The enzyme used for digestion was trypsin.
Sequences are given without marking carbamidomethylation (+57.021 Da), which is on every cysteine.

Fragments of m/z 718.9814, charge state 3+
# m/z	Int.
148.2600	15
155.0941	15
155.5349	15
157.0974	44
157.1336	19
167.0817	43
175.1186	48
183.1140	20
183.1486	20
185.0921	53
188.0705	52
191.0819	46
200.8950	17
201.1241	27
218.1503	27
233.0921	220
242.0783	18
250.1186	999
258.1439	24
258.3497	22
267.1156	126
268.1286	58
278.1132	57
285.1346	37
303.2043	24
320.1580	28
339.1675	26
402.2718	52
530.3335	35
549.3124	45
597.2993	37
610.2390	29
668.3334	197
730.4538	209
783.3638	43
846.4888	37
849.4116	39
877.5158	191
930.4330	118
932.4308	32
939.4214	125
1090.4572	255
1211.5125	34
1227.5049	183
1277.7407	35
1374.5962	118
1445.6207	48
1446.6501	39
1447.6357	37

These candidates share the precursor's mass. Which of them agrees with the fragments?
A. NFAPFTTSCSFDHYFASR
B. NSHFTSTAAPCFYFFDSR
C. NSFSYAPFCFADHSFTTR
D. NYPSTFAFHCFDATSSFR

D; NYPSTFAFHCFDATSSFR. How many b and y ions does each candidate match? 1 for A, 1 for B, 1 for C and 11 for D.

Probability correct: 99%
Peak annotations: 157.0974 -> internal PS-CO, 167.0817 -> internal PS-H2O, 175.1186 -> y1, 185.0921 -> internal PS, 250.1186 -> a2, 278.1132 -> b2, 285.1346 -> internal FH, 320.1580 -> internal TFA, 597.2993 -> y5, 668.3334 -> y6, 783.3638 -> y7, 930.4330 -> y8, 939.4214 -> y16(2+), 1090.4572 -> y9, 1227.5049 -> y10, 1374.5962 -> y11, 1445.6207 -> y12